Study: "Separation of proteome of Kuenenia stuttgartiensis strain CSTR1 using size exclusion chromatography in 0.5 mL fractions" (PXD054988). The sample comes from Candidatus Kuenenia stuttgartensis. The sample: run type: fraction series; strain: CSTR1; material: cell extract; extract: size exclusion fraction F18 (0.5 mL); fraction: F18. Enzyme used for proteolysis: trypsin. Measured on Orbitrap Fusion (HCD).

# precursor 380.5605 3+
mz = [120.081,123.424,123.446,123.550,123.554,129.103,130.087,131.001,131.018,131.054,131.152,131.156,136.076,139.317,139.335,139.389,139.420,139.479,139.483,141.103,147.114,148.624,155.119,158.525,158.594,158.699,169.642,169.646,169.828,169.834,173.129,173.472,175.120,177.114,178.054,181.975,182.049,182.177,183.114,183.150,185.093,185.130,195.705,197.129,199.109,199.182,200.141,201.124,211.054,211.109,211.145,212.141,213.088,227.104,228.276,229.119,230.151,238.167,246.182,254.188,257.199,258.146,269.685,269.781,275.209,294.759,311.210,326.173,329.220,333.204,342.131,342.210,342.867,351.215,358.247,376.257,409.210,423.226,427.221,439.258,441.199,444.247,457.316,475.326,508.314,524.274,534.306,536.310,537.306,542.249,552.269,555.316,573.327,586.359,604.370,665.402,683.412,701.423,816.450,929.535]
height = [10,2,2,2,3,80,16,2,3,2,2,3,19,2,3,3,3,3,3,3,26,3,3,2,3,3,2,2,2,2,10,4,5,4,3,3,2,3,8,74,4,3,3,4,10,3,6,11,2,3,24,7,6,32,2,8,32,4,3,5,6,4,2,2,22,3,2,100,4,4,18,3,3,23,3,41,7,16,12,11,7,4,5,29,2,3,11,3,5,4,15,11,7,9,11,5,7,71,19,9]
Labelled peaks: 147.114 is y1+ +K, 275.209 is y2+ +K, 376.257 is y3+ +T, 475.326 is y4+ +V, 238.167 is y4++, 604.370 is y5+ +E, 701.423 is y6+ +P, 351.215 is y6++, 816.450 is y7+ +D, 929.535 is y8+ +L, 342.867 is y9+++ +P, 211.145 is b2+ +IP, 439.258 is b4+ +LD, 536.310 is b5+ +P, 129.103 is y1-H2O+, 130.087 is y1-NH3+, 257.199 is y2-H2O+, 358.247 is y3-H2O+, 457.316 is y4-H2O+, 586.359 is y5-H2O+, 683.412 is y6-H2O+, 342.210 is y6-H2O++, 183.150 is a2+, 508.314 is a5+, 311.210 is int. VTK-H2O, 326.173 is int. PLD, 329.220 is int. VTK, 342.131 is int. DPE, 423.226 is int. PLDP, 427.221 is int. PEVT, 441.199 is int. DPEV, 552.269 is int. PLDPE, 555.316 is int. PEVTK
Assignment: IPLDPEVTKK
ID confidence: high, 99%
Elemental formula: C52H90N12O16; Calculated mass: 1138.6598 Da; Cleavages seen: 9 of 9; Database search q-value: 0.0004; Precursor neutral mass: 1138.660 Da